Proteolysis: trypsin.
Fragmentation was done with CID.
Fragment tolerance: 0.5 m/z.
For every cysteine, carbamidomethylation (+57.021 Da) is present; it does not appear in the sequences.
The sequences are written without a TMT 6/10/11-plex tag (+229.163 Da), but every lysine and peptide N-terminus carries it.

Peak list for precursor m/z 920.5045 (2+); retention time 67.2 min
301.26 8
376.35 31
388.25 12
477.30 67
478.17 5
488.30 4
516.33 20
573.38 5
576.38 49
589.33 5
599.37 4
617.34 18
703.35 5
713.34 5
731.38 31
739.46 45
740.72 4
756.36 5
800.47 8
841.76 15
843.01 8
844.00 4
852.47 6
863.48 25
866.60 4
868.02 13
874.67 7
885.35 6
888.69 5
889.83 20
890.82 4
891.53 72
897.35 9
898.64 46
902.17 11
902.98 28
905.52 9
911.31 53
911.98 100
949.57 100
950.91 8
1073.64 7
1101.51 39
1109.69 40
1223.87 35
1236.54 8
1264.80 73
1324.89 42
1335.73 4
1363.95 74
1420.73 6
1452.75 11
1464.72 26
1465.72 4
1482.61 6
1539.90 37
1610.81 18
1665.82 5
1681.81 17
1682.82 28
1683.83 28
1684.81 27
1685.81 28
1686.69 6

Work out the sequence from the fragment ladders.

The 2+ precursor ion, m/z 920.5045, has neutral mass 1838.994 Da.

y series | from C-terminus | start H2O + H+ (19.018):
y1 376.35: +357.33 = K(+229.16)
y2 477.30: +100.95 = T
y3 576.38: +99.08 = V
y4 739.46: +163.08 = Y
y5 852.47: +113.01 = L/I
y6 949.57: +97.10 = P
y7 1109.69: +160.12 = C(+57.02)
y8 1223.87: +114.18 = N
y9 1324.89: +101.02 = T
y10 1452.75: +127.86 = Q
y11 1539.90: +87.15 = S
Remainder from the last y ion to MH+: 300.10 = A with the terminal +229.16

The b series is read from the N-terminus and starts from a proton (1.007):
b1 301.26: +300.25 = A with the terminal +229.16
b2 388.25: +86.99 = S
b3 516.33: +128.08 = Q
b4 617.34: +101.01 = T
b5 731.38: +114.04 = N
b6 891.53: +160.15 = C(+57.02)
b8 1101.51: +209.98 = perhaps L/I + P (order unknown)
b9 1264.80: +163.29 = Y
b10 1363.95: +99.15 = V
b11 1464.72: +100.77 = T
Step from the final b ion to the whole peptide (MH+ - H2O): 357.27 = K(+229.16)

With a calculated mass of 1838.997 Da, ASQTNCPLYVTK is the matched peptide. The ladders do not distinguish L from I.

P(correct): 99%
Explained peaks: 301.26 -> b1; 376.35 -> y1; 388.25 -> b2; 477.30 -> y2; 478.17 -> y2 iso1; 488.30 -> a3; 516.33 -> b3; 576.38 -> y3; 589.33 -> a4; 599.37 -> b4-H2O; 617.34 -> b4; 703.35 -> a5; 713.34 -> b5-H2O; 731.38 -> b5; 739.46 -> y4; 852.47 -> y5; 863.48 -> a6; 891.53 -> b6; 911.98 -> precursor-H2O 2+; 949.57 -> y6; 1073.64 -> a8; 1101.51 -> b8; 1109.69 -> y7; 1223.87 -> y8; 1236.54 -> a9; 1264.80 -> b9; 1324.89 -> y9; 1335.73 -> a10; 1363.95 -> b10; 1452.75 -> y10; 1464.72 -> b11; 1465.72 -> b11 iso1; 1539.90 -> y11